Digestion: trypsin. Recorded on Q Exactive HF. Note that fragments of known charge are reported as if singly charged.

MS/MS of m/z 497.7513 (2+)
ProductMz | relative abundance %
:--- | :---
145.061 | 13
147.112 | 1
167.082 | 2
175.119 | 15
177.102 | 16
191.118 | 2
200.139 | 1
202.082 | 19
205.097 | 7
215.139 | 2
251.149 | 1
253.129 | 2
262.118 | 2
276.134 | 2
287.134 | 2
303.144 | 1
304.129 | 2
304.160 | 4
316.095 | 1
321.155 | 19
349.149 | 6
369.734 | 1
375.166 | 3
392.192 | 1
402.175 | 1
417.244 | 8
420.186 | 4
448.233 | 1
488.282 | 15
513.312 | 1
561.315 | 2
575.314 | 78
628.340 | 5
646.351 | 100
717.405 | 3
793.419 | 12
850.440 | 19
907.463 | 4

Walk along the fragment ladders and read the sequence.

With m/z 497.7513 and charge 2+, the precursor has a neutral mass of 993.488 Da.

The y series goes from the C-terminus, and its starting value is water plus a proton (19.018):
y1 175.119: +156.101 = R
y2 304.160: +129.041 = E
y3 417.244: +113.084 = L/I
y4 488.282: +71.038 = A
y5 575.314: +87.032 = S
y6 646.351: +71.037 = A
y7 793.419: +147.068 = F
y8 850.440: +57.021 = G
y9 907.463: +57.023 = G
The gap from the last y ion to the whole peptide (MH+) is 87.03, which corresponds to S

Reading from the N-terminal end, the b series starts at a proton (1.007):
b2 145.061: +144.054 = a gap that fits G + S (order open)
b3 202.082: +57.021 = G
b4 349.149: +147.067 = F
b5 420.186: +71.037 = A

SGGFASALER, calculated mass 993.488 Da, is the peptide that was matched. The masses do not tell L from I, so that choice is not read from the ladders.

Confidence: confident, 99%
Identified fragments: 175.119 -> y1, 304.160 -> y2, 417.244 -> y3, 488.282 -> y4, 575.314 -> y5, 646.351 -> y6, 793.419 -> y7, 850.440 -> y8, 907.463 -> y9, 145.061 -> b2, 202.082 -> b3, 349.149 -> b4, 420.186 -> b5, 287.134 -> y2-NH3, 628.340 -> y6-H2O, 402.175 -> b5-H2O, 321.155 -> a4, 392.192 -> a5, 177.102 -> int GF-CO, 205.097 -> int GF, 262.118 -> int GGF, 276.134 -> int GFA